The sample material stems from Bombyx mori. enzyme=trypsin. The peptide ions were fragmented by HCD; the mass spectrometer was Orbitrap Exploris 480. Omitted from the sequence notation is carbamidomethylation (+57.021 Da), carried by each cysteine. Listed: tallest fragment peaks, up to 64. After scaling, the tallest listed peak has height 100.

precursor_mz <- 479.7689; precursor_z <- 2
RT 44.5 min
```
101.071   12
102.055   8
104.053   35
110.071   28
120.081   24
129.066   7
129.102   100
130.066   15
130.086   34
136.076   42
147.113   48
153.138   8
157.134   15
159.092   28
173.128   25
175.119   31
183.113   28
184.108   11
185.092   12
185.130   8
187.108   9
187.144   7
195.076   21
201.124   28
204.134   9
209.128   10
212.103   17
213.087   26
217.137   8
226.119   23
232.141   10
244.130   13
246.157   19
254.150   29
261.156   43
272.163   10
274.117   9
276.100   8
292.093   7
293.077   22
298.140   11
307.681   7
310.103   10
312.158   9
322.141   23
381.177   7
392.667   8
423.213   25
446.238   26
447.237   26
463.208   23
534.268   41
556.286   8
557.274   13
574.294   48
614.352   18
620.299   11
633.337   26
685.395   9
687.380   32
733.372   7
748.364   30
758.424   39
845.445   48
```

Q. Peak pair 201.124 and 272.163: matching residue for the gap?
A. Gap: 71.039 | Match: alanine (A) | Residue mass: 71.037

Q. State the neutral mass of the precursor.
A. 957.523 Da; that is (m/z − 1.00728) times 2.

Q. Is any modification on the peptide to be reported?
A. No, none to report.

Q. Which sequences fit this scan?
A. LSALQAEAR
Conf.: 99%

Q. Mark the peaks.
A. 175.119 is y1, 246.157 is y2, 446.238 is y4, 574.294 is y5, 687.380 is y6, 758.424 is y7, 845.445 is y8, 201.124 is b2, 272.163 is b3, 556.286 is y5-18, 557.274 is y5-17, 183.113 is b2-18, 254.150 is b3-18, 173.128 is a2, 101.071 is imm Q, 102.055 is imm E
Looks chimeric with: NPDVSWNK (2+), giving 147.113 is y1, 212.103 is b2, 261.156 is y2, 447.237 is y3, 534.268 is y4, 633.337 is y5, 748.364 is y6